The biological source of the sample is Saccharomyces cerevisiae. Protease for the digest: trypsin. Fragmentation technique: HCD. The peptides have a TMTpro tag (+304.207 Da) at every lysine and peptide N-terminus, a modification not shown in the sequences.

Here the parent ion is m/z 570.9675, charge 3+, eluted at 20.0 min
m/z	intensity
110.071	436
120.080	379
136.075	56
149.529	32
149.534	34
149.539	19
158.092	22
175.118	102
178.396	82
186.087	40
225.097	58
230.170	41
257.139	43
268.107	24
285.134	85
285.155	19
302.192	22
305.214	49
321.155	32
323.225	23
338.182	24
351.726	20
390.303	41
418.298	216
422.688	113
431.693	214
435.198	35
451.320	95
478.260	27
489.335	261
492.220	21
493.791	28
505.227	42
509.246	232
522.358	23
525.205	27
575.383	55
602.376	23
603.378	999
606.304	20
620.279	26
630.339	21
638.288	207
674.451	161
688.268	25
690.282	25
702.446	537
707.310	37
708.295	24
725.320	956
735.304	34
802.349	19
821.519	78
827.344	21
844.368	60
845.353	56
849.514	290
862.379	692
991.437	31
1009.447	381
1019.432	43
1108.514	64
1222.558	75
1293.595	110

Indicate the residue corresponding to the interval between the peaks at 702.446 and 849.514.
Measured gap 147.068 versus residue mass 147.068: a match to phenylalanine (F).

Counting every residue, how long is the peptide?
12 residues long.

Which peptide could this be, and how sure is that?
LANVFHSEGNYR 0.99

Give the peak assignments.
603.378 [b3]; 725.320 [y6]; 862.379 [y7]; 702.446 [b4]; 110.071 [Imm-H]; 1009.447 [y8]; 120.080 [Imm-F]; 849.514 [b5]; 489.335 [b2]; 509.246 [y4]; 418.298 [b1]; 431.693 [y7²⁺]; 638.288 [y5]; 674.451 [a4]; 422.688 [y7-H2O²⁺]; 1293.595 [y11]; 175.118 [y1]; 285.134 [int FH]; 821.519 [a5]; 1222.558 [y10]; 1108.514 [y9]; 844.368 [y7-H2O]; 225.097 [int HS]; 845.353 [y7-NH3]; 136.075 [Imm-Y]; 575.383 [a3]; 305.214 [cleaved tag]; 257.139 [int FH-CO]; 505.227 [y8²⁺]; 390.303 [a1]; 186.087 [int AN]; 707.310 [y6-H2O]; 435.198 [y3-NH3]; 321.155 [y2-NH3]; 991.437 [y8-H2O]; 493.791 [b6²⁺]; 620.279 [y5-H2O]; 708.295 [y6-NH3]; 338.182 [y2]; 158.092 [y1-NH3]; 492.220 [y4-NH3]; 630.339 [b9²⁺]; 285.155 [int ANV]

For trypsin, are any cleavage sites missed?
The peptide contains none.

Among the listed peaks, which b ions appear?
b1, b2, b3, b4, b5, b6 and b9.

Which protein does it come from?
NET1-associated nuclear protein 1 (NAN1, Q02931), residues 141 to 152.